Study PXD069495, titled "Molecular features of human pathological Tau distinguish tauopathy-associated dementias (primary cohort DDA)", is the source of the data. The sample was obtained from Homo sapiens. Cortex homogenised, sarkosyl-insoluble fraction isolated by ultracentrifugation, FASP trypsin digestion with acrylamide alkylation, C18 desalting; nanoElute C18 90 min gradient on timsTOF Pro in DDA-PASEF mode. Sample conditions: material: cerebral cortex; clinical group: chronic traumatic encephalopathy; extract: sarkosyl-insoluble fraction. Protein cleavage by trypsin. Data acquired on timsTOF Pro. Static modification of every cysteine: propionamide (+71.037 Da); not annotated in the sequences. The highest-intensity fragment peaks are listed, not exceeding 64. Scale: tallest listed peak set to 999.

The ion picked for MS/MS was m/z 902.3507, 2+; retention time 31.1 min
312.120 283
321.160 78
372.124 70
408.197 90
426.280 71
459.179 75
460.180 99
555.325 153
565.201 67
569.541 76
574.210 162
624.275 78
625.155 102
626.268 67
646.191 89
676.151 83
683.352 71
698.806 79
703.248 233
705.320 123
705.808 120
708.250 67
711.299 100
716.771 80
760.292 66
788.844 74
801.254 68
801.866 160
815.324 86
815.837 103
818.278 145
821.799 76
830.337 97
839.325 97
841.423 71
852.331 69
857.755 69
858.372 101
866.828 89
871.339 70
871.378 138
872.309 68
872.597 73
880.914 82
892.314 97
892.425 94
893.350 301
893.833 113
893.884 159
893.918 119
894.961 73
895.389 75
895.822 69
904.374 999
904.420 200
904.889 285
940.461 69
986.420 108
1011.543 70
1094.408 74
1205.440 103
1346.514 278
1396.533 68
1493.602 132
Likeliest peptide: CHFDEDQFSSESCK
Confidence in the match: almost certain
Other candidates: none close
Mods: only the fixed ones | Chemical formula: C74H106N20O29S2 | Matched intensity: 22% | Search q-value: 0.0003 | Precursor neutral mass: 1802.687 Da | Stretches of unproven order: H2-F3, S10-E11, C13-K14
Peak identities:
321.160: y2
408.197: y3
459.179: b3
574.210: b4
624.275: y5
703.248: b5
711.299: y6
815.324: y13++
818.278: b6
858.372: y7
893.350: prec-H2O++
893.833: prec-NH3++
986.420: y8
1396.533: b11